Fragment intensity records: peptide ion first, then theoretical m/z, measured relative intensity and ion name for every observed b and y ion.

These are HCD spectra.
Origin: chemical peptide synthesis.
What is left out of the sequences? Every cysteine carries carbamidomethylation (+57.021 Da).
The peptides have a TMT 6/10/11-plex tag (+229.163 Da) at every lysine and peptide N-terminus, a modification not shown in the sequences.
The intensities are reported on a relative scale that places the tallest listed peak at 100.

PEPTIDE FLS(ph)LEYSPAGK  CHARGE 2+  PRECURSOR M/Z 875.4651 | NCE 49
376.276 24 y(1)
377.239 100 b(1)
433.297 30 y(2)
490.323 30 b(2)
504.334 15 y(3)
601.387 35 y(4)
688.419 10 y(5)
851.482 4 y(6)

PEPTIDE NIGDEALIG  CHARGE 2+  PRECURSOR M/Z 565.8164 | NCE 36
189.123 10 y(2)
344.213 5 b(1)
457.297 8 b(2)
514.319 5 b(3)
629.346 24 b(4)
758.388 57 b(5)
829.425 100 b(6)
942.509 34 b(7)

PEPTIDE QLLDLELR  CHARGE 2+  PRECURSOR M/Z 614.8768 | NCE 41
175.119 83 y(1)
288.203 100 y(2)
358.229 56 b(1)
417.246 4 y(3)
471.313 35 b(2)
530.330 56 y(4)
584.397 13 b(3)
645.357 5 y(5)
699.424 71 b(4)
758.441 3 y(6)
812.508 14 b(5)
871.525 8 y(7)
941.551 13 b(6)

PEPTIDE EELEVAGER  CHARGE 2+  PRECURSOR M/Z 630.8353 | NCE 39
175.119 99 y(1)
304.162 4 y(2)
359.213 35 b(1)
361.183 11 y(3)
432.220 14 y(4)
488.255 44 b(2)
531.289 40 y(5)
601.339 35 b(3)
660.331 10 y(6)
730.382 100 b(4)
773.415 23 y(7)
829.450 36 b(5)
900.488 17 b(6)
902.458 20 y(8)
957.509 13 b(7)
1086.552 14 b(8)

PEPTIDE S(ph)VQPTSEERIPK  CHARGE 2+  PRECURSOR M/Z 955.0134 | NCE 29
376.276 25 y(1)
397.169 31 b(1)
473.328 91 y(2)
586.413 19 y(3)
624.296 49 b(3)
643.369 37 y(9)²⁺
707.399 18 y(10)²⁺
718.853 6 b(10)²⁺
742.514 27 y(4)
756.933 37 y(11)²⁺
767.379 17 b(11)²⁺
871.556 41 y(5)
1000.599 10 y(6)
1038.471 7 b(7)
1087.631 8 y(7)
1285.731 100 y(9)
1413.790 27 y(10)
1512.858 16 y(11)

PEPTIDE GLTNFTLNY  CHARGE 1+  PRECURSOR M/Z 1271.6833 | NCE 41
182.081 2 y(1)
287.192 89 b(1)
400.276 63 b(2)
501.323 48 b(3)
615.366 100 b(4)
762.435 27 b(5)
863.482 10 b(6)
976.567 1 b(7)

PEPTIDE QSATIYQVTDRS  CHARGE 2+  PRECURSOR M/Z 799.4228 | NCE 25
262.151 100 y(2)
358.229 54 b(1)
445.261 16 b(2)
478.226 10 y(4)
516.298 18 b(3)
577.294 6 y(5)
617.346 18 b(4)
705.353 7 y(6)
730.430 41 b(5)
746.901 44 b(11)²⁺
868.416 13 y(7)
893.493 15 b(6)
981.500 6 y(8)
1082.548 12 y(9)
1120.620 13 b(8)
1153.585 8 y(10)
1221.668 6 b(9)
1240.617 27 y(11)
1336.695 27 b(10)

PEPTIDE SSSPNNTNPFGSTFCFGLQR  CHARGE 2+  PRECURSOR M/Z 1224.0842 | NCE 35
175.119 22 y(1)
303.178 5 y(2)
317.202 23 b(1)
404.234 30 b(2)
416.262 2 y(3)
491.266 57 b(3)
620.352 10 y(5)
702.362 16 b(5)
780.382 14 y(6)
816.405 31 b(6)
917.453 24 b(7)
927.451 15 y(7)
978.955 4 y(17)²⁺
1028.498 13 y(8)
1031.495 64 b(8)
1115.530 14 y(9)
1128.548 5 b(9)
1172.552 33 y(10)
1275.617 9 b(10)
1319.620 12 y(11)
1332.638 5 b(11)
1416.673 100 y(12)
1419.670 4 b(12)
1530.716 27 y(13)
1631.763 15 y(14)
1745.806 9 y(15)
1827.817 3 b(15)
1859.849 4 y(16)
1956.902 23 y(17)

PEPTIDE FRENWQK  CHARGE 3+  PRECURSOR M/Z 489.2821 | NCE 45
267.173 10 b(2)²⁺
331.695 4 b(3)²⁺
376.276 100 y(1)
377.239 23 b(1)
388.716 10 b(4)²⁺
504.334 37 y(2)
545.785 4 b(6)²⁺
662.382 5 b(3)
690.414 10 y(3)
776.425 10 b(4)
804.457 5 y(4)
962.505 5 b(5)